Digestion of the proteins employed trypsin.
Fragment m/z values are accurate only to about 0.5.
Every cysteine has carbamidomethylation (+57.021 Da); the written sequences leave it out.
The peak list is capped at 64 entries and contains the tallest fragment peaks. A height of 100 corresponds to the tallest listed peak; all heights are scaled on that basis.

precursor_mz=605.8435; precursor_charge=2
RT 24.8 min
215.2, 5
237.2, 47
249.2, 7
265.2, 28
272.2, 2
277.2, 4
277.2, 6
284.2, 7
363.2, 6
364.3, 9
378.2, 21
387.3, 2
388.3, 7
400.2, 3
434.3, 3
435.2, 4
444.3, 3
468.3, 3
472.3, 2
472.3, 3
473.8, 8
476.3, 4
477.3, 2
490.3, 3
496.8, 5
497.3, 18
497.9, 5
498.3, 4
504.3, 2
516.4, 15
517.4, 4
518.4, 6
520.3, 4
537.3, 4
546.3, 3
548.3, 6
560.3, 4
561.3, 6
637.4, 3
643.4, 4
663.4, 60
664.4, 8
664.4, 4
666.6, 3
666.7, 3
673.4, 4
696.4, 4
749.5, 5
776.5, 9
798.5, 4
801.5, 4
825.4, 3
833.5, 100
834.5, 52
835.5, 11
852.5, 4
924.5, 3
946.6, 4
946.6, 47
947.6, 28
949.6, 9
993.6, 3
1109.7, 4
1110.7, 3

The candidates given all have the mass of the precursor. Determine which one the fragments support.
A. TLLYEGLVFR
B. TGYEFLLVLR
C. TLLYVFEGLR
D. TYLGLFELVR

Candidate D. How many b and y ions does each candidate match? 3 for A, 2 for B, 4 for C and 13 for D.

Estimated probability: 0.99
What each peak is:
387.3,y3+
516.4,y4+
663.4,y5+
776.5,y6+
833.5,y7+
946.6,y8+
473.8,y8++
1109.7,y9+
265.2,b2+
378.2,b3+
435.2,b4+
548.3,b5+
237.2,a2+
520.3,a5+
517.4,y4+ iso1
664.4,y5+ iso1
834.5,y7+ iso1
947.6,y8+ iso1
1110.7,y9+ iso1